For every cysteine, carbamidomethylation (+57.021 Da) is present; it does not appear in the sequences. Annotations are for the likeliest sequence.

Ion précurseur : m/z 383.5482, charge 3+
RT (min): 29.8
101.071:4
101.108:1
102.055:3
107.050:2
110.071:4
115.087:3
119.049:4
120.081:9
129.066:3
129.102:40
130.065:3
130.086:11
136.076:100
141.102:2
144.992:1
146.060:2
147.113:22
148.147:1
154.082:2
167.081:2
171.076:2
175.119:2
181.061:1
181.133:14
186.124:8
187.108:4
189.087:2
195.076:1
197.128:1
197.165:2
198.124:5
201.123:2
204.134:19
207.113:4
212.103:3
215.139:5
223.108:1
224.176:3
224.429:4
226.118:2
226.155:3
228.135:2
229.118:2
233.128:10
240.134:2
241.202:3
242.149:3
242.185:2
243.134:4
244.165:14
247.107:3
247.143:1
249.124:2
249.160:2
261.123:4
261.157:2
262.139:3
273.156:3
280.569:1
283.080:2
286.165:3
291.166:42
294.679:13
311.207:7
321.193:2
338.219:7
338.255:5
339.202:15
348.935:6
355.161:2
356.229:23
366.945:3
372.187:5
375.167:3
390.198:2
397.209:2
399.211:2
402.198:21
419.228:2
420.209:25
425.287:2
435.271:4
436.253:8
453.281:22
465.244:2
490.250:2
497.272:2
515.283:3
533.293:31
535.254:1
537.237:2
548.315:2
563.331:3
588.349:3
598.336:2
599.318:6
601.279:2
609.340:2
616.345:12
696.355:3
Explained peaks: 147.113 y1, 204.134 y2, 291.166 y3, 420.209 y4, 533.293 y5, 696.355 y6, 397.209 y7++, 242.185 b2, 356.229 b3, 453.281 b4, 616.345 b5, 129.102 y1-H2O, 130.086 y1-NH3, 186.124 y2-H2O, 187.108 y2-NH3, 273.156 y3-H2O, 402.198 y4-H2O, 515.283 y5-H2O, 224.176 b2-H2O, 338.219 b3-H2O, 339.202 b3-NH3, 435.271 b4-H2O, 436.253 b4-NH3, 598.336 b5-H2O, 599.318 b5-NH3, 101.108 a1, 425.287 a4, 588.349 a5, 212.103 internal NP, 215.139 internal IE-CO, 228.135 internal LN, 233.128 internal PY-CO, 243.134 internal IE, 261.123 internal PY, 375.167 internal NPY, 102.055 immonium E, 136.076 immonium Y
Matches:
1. KLNPYIESGK | 99%
Mods: none
Molecular formula: C52H85N13O16
Calculated monoisotopic mass: 1147.6237 Da
Bond coverage: 8 of 9
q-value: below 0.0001
Order taken from the database: K1-L2

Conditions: Proteins were subjected to digestion with trypsin. These are HCD spectra acquired on Q Exactive HF.